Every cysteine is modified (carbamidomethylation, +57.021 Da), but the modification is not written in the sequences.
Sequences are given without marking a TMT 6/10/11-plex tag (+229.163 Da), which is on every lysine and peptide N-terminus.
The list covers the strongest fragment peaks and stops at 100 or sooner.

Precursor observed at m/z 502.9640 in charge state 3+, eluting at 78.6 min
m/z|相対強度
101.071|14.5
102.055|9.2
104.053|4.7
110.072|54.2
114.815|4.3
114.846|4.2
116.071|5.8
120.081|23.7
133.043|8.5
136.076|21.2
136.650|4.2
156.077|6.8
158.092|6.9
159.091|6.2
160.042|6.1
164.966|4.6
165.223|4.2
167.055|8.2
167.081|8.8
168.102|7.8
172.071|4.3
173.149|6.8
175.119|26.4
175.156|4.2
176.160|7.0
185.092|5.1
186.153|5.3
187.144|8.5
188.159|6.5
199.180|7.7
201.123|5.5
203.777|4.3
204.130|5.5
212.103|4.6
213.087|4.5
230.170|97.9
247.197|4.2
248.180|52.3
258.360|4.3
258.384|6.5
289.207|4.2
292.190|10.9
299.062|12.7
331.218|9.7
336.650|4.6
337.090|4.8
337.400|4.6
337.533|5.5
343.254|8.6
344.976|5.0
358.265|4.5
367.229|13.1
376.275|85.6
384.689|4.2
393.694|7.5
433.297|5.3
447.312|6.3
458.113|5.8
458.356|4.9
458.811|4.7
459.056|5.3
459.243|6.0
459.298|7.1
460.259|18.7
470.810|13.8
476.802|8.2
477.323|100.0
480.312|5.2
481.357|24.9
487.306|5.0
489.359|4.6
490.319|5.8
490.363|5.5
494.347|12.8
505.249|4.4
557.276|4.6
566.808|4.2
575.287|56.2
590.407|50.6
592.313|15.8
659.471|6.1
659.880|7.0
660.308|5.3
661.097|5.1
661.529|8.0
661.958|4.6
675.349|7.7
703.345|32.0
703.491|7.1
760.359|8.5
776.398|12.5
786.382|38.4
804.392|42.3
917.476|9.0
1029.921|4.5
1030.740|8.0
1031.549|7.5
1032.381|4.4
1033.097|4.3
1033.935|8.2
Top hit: TEDQTLITK (confidence 99%)
Monoisotopic mass: 1505.8707 Da
Intensity explained: 47%
Fragment ions: 376.275 [y1 +K] | 477.323 [y2 +T] | 590.407 [y3 +I] | 703.491 [y4 +L] | 331.218 [b1 +T] | 460.259 [b2 +E] | 575.287 [b3 +D] | 703.345 [b4 +Q] | 804.392 [b5 +T] | 917.476 [b6 +L] | 358.265 [y1-H2O] | 557.276 [b3-H2O] | 786.382 [b5-H2O] | 675.349 [a4] | 776.398 [a5] | 101.071 [imm Q] | 102.055 [imm E] | 230.170 [intact tag]

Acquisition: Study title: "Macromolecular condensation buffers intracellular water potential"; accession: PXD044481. Sample organism: Mus musculus. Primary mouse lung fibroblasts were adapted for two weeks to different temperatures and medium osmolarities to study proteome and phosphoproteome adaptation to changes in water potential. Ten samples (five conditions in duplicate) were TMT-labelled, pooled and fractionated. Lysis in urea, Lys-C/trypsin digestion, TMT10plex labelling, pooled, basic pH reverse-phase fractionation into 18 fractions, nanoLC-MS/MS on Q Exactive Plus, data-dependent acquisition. Sample details: material: primary lung fibroblasts; tmt channels: control, hypoosmotic, hyperosmotic, low temperature, high temperature (duplicates) mixed in one run. The enzyme used for digestion was trypsin. The data were collected using HCD fragmentation.